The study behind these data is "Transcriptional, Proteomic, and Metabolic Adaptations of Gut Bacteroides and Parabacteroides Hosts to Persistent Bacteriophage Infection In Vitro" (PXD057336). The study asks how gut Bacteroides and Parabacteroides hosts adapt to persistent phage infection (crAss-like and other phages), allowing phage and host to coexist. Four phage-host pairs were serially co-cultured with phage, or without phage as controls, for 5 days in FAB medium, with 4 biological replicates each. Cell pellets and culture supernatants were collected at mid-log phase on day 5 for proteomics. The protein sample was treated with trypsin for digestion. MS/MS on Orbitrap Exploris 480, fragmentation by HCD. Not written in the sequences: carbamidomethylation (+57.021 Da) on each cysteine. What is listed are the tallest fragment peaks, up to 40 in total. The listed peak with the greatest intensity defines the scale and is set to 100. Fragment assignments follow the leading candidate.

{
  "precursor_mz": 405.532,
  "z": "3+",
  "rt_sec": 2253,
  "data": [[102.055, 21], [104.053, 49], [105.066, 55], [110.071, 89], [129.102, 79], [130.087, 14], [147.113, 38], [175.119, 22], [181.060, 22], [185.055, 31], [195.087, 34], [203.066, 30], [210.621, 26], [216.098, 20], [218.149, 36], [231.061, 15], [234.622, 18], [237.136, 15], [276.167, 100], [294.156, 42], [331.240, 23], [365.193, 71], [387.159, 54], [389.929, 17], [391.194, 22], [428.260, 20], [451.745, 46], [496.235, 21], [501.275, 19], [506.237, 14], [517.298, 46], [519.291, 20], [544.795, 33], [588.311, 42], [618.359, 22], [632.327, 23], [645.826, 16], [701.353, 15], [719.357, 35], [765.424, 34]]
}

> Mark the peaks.
y1 147.113; y2 218.149; y5 517.298; y6 632.327; y7 719.357; b2 195.087; b3 294.156; b4 365.193; b5 496.235; y1-H2O 129.102; y1-NH3 130.087; y7-H2O 701.353; immonium E 102.055; immonium M 104.053; immonium H 110.071

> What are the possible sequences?
GHVAMSDGEIAK [0.99]
Likely co-fragmented peptide: SQDDSSVHFVKDTR, charge 4, m/z 405.95; its peaks: y1 175.119; b2 216.098; y2 276.167; y3 391.194; y4 519.291; y5 618.359; y6 765.424